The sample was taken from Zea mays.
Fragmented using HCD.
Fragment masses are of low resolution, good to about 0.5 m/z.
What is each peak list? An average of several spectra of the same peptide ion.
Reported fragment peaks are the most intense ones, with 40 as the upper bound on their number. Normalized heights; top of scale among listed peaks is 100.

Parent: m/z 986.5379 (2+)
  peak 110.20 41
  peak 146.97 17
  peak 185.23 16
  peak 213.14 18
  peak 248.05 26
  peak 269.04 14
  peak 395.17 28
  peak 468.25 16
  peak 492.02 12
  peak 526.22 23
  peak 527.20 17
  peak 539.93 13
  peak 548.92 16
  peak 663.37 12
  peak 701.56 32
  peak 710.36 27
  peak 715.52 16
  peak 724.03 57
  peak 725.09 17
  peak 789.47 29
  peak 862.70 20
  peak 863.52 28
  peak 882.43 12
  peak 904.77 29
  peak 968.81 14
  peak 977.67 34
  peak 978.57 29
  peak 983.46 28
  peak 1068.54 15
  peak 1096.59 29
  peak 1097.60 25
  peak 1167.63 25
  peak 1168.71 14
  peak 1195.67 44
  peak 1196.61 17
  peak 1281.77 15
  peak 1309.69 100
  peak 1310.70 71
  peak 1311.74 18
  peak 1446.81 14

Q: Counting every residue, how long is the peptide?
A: 17 residues long.

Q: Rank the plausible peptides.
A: LVVRPTSETIVNHMFTK
Estimated probability: 99%
Close rivals: -

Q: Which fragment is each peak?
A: 110.20 H immonium, 146.97 y1, 185.23 a2, 213.14 b2, 248.05 y2, 395.17 y3, 468.25 b4, 526.22 y4, 548.92 b10^2, 663.37 y5, 724.03 b13^2, 789.47 b14^2, 882.43 b8, 977.67 precursor-18^2, 983.46 b9, 1096.59 b10, 1097.60 b10 13C, 1167.63 a11, 1195.67 b11, 1196.61 b11 13C, 1309.69 b12, 1310.70 b12 13C, 1446.81 b13

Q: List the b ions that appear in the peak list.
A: b2, b4, b8, b9, b10, b11, b12, b13 and b14.

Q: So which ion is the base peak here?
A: m/z 1309.69: b12, the first 12 residues (LVVRPTSETIVN), charge 1+.

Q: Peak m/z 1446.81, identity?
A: The m/z 1446.81 peak is b13, meaning the first 13 residues (LVVRPTSETIVNH), charge 1+.

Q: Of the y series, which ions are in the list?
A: y1, y2, y3, y4 and y5.